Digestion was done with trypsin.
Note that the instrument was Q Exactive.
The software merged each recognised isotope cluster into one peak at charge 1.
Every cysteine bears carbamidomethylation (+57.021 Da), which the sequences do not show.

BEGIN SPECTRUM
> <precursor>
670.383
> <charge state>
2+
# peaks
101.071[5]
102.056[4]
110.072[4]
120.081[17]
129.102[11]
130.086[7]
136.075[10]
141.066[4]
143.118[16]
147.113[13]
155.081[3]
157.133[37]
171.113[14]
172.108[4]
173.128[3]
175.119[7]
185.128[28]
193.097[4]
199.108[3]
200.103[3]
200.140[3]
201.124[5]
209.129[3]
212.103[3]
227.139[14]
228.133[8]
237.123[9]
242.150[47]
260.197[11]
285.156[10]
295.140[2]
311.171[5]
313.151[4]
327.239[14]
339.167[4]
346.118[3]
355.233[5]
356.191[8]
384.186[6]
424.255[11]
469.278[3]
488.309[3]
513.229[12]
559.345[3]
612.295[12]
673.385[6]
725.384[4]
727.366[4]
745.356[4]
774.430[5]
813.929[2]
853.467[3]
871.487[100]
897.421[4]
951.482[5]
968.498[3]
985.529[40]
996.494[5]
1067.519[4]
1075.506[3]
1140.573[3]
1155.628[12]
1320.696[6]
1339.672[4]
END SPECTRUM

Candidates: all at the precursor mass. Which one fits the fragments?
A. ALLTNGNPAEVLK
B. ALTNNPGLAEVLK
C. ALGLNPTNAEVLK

Answer: C (ALGLNPTNAEVLK). A count of matched b and y ions gives 6 for A, 6 for B and 13 for C.

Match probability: 0.99
Assigned peaks: 102.056 -> imm(E); 129.102 -> y1-H2O; 130.086 -> y1-NH3; 143.118 -> LG-CO internal; 147.113 -> y1; 157.133 -> a2; 171.113 -> LG internal; 185.128 -> b2; 199.108 -> PT internal; 200.140 -> LN-CO internal; 212.103 -> NP internal; 228.133 -> LN internal; 242.150 -> b3; 260.197 -> y2; 285.156 -> GLN internal; 295.140 -> NPT-H2O internal; 313.151 -> NPT internal; 327.239 -> a4; 355.233 -> b4; 384.186 -> PTNA internal; 469.278 -> b5; 488.309 -> y4; 513.229 -> PTNAE internal; 559.345 -> y5; 612.295 -> PTNAEV internal; 673.385 -> y6; 774.430 -> y7; 871.487 -> y8; 968.498 -> y9-NH3; 985.529 -> y9; 1155.628 -> y11